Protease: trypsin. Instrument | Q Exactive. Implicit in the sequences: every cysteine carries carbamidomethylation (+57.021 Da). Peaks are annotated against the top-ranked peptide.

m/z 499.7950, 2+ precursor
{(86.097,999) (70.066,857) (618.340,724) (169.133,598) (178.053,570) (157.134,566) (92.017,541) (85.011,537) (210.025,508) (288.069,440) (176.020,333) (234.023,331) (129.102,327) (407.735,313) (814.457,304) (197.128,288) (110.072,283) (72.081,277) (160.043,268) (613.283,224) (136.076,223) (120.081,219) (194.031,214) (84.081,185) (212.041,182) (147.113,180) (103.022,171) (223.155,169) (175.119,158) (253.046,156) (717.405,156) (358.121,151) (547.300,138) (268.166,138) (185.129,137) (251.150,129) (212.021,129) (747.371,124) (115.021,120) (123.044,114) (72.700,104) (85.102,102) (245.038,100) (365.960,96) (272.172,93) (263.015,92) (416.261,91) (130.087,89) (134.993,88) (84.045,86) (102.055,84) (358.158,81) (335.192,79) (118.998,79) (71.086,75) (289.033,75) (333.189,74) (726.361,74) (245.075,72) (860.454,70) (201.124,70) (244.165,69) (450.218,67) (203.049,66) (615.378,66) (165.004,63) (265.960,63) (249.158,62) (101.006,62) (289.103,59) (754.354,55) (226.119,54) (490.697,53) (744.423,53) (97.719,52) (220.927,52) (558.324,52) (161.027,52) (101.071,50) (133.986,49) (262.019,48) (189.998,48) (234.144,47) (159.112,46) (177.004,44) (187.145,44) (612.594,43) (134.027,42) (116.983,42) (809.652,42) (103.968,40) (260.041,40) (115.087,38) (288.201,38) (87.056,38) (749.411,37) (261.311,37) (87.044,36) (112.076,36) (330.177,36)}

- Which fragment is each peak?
  70.066 -> imm P, 72.081 -> imm V, 86.097 -> imm L/I, 157.134 -> a2, 175.119 -> y1, 185.129 -> b2, 268.166 -> internal-PVA, 288.201 -> y2, 407.735 -> y8++, 416.261 -> y4, 547.300 -> y5, 618.340 -> y6, 717.405 -> y7, 814.457 -> y8

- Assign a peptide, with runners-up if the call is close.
  AIPVAMAGLR
Estimated confidence: confident, 99%

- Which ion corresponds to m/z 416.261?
  The peak at m/z 416.261 belongs to y4, i.e. the last 4 residues (AGLR), charge 1+.

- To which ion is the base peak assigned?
  The ion imm L/I gives the peak at m/z 86.097; it corresponds to the immonium ion of leucine or isoleucine.